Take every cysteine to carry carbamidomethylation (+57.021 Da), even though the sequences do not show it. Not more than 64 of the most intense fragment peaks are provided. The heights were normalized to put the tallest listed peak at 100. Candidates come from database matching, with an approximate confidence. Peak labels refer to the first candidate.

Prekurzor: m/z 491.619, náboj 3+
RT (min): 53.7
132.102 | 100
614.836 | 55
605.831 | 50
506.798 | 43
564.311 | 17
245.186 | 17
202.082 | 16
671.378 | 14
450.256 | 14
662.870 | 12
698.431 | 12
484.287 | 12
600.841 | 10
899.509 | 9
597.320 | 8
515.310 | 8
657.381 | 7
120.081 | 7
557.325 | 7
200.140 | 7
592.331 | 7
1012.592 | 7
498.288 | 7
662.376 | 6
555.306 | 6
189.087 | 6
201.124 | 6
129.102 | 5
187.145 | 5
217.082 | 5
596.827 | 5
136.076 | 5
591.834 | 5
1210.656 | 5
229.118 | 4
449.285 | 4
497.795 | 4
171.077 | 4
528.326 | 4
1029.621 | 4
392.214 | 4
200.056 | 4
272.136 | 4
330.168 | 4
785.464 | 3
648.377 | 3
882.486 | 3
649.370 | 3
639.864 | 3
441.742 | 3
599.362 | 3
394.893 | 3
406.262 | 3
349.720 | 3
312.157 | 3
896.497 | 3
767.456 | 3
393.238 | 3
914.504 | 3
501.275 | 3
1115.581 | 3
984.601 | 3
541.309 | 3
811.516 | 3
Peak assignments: 132.102: y1 +L | 245.186: y2 +L | 272.136: b2 +DR | 528.326: b4 +KK | 599.362: b5 +A | 698.431: b6 +V | 349.720: b6++ | 785.464: b7 +S | 393.238: b7++ | 899.509: b8 +N | 450.256: b8++ | 1012.592: b9 +I | 506.798: b9++ | 564.311: b10++ +N(deam) | 614.836: b11++ +T | 671.378: b12++ +L | 557.325: y5-NH3 | 767.456: b7-H2O | 882.486: b8-NH3 | 441.742: b8-NH3++ | 497.795: b9-H2O++ | 498.288: b9-NH3++ | 555.306: b10-H2O++ | 1210.656: b11-H2O | 605.831: b11-H2O++ | 662.376: b12-H2O++ | 662.870: b12-NH3++ | 984.601: a9 | 189.087: internal N(deam)T-CO | 200.140: internal KA | 201.124: internal IN(deam)-CO | 202.082: internal SN | 217.082: internal N(deam)T | 229.118: internal IN(deam) | 312.157: internal IN(deam)T-H2O | 330.168: internal IN(deam)T
Match: DRKKAVSNIN(deam)TLL (confidence 99%)
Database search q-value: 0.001

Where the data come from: Proteins were proteolysed with Asp-N. MS instrument: Orbitrap Exploris 480 | fragmentation: HCD.